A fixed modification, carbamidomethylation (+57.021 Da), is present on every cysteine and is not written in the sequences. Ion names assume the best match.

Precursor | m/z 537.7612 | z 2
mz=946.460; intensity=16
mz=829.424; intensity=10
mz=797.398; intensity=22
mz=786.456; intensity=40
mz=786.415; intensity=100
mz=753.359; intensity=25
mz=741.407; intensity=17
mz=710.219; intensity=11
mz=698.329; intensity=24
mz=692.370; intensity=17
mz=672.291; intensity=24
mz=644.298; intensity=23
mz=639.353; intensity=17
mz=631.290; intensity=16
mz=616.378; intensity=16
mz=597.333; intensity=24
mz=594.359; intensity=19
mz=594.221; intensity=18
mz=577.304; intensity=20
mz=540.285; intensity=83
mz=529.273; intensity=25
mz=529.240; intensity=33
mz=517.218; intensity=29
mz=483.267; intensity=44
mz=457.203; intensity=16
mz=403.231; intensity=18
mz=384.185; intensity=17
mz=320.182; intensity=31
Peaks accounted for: y3 +VER (403.23) | y4 +H (540.29) | y5 +V (639.35) | y5²⁺ (320.18) | y6 +F (786.42) | y7 +C (946.46) | b5 (672.29) | b4-H2O (517.22) | b6-H2O (753.36) | a5 (644.30) | p-NH3²⁺ (529.24) | int(FVHV) (483.27)
Plausible peptides:
1. QCFVHVER (prob. 99%)
Formula: C46H71N15O13S
Calculated monoisotopic mass: 1073.5076 Da
Precursor error: +0.2 ppm
Share of listed intensity explained: 59%
Stretches of unproven order: V6-R8

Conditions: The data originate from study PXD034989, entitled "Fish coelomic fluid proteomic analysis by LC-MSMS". Protease used: trypsin. Instrument used: timsTOF Pro.